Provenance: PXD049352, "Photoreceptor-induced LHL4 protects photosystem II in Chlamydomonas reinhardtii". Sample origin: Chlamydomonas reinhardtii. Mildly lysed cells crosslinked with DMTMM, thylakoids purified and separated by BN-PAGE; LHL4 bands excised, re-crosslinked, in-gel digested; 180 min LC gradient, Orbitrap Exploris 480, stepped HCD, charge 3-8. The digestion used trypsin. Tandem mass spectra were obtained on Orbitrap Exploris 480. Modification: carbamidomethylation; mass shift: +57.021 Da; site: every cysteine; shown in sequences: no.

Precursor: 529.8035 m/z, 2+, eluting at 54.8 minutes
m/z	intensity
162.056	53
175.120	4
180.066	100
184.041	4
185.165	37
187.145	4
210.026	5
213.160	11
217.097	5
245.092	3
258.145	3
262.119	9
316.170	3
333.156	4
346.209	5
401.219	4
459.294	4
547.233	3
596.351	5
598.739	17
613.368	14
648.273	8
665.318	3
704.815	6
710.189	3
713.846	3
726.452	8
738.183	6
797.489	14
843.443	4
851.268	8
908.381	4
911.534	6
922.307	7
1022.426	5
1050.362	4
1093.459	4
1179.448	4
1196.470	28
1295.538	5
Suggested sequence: FNALE[Dehydrated]QVKK
Match confidence: very low
Precursor neutral mass: 1057.592 Da
Ion assignments: 245.092 (b2-NH3+), 262.119 (b2+), 333.156 (b3+), 613.368 (y5+), 726.452 (y6+), 797.489 (y7+), 911.534 (y8+)